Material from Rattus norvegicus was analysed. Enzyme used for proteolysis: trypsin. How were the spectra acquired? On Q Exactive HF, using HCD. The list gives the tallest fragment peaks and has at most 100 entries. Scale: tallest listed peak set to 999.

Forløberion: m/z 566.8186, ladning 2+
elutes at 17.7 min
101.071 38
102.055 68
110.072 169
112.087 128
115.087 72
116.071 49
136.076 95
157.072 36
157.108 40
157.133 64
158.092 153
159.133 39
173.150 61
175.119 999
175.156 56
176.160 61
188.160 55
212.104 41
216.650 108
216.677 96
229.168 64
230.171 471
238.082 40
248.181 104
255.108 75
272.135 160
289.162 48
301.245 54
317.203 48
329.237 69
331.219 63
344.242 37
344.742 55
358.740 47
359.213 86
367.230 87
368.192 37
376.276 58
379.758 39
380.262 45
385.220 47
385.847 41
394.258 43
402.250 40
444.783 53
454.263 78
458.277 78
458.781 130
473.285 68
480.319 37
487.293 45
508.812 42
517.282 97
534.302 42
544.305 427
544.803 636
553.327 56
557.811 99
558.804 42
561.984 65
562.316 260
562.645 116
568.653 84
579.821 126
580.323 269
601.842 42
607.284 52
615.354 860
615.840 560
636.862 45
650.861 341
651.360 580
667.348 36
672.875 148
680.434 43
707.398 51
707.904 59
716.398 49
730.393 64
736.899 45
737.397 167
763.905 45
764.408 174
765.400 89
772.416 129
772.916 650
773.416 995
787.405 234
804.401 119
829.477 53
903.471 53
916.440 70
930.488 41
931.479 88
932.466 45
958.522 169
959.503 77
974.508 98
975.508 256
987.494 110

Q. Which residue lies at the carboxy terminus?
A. That is arginine (R).

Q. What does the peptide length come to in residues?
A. Residue count: 7.

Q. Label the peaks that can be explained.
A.
mz,ion
175.119,y1 +R
667.348,y5
804.401,y6 +H
329.237,b1 +[+229.1629]-V
553.327,b3 +HS
716.398,b4 +Y
829.477,b5 +L
958.522,b6 +E
157.108,y1-H2O
158.092,y1-NH3
301.245,a1
557.811,precursor-H2O^2
102.055,immonium E
110.072,immonium H
112.087,immonium R-NH3
136.076,immonium Y
230.171,intact tag

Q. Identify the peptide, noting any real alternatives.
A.
1. [+229.1629]-VHSYLER - high